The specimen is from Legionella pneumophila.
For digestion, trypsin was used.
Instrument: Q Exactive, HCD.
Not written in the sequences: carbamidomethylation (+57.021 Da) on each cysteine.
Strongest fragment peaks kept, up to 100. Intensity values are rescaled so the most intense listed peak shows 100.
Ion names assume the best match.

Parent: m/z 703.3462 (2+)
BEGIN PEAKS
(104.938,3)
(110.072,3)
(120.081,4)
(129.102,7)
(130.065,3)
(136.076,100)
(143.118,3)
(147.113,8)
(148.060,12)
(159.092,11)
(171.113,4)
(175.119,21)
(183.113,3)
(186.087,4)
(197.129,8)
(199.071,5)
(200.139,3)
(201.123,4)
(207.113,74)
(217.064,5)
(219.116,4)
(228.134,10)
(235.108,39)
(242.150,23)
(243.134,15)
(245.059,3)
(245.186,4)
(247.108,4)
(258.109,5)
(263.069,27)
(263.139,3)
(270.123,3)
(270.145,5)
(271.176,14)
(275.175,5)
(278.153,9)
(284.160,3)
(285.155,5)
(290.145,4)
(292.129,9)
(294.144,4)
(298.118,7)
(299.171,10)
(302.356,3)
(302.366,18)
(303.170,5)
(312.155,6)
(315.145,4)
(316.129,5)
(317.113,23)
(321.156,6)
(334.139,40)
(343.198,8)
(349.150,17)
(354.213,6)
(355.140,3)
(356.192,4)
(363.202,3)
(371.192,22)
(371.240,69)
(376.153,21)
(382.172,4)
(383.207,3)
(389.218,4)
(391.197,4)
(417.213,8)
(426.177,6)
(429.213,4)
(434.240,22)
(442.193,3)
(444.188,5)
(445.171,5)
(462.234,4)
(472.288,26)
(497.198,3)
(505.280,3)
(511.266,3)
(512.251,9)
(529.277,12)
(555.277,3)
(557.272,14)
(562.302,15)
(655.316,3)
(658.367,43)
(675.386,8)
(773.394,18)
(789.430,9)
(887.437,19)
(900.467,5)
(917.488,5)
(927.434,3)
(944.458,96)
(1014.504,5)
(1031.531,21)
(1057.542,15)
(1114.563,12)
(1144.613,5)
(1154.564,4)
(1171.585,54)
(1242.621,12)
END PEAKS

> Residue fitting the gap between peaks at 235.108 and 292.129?
Between the peaks lies a gap of 57.021, matching glycine (G), for which the residue mass is 57.021.

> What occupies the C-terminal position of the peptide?
It is arginine (R).

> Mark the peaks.
136.076 Imm-Y, 143.118 internal-GL-28, 159.092 Imm-W, 171.113 internal-GL, 175.119 y1, 186.087 internal-AGG, 197.129 internal-PV, 207.113 a2, 228.134 internal-GGL, 235.108 b2, 285.155 internal-LGN, 292.129 b3, 299.171 internal-AGGL, 321.156 a4, 349.150 b4, 354.213 y3-17, 371.240 y3, 434.240 a5, 462.234 b5, 472.288 y4, 529.277 y9^2, 658.367 y5, 773.394 y6, 887.437 y7, 927.434 y8-17, 944.458 y8, 1057.542 y9, 1114.563 y10, 1154.564 y11-17, 1171.585 y11, 1242.621 y12

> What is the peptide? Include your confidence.
1. YAGGLGNDWTPVR 0.99

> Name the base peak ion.
Ion Imm-Y is the peak at m/z 136.076: the immonium ion of tyrosine.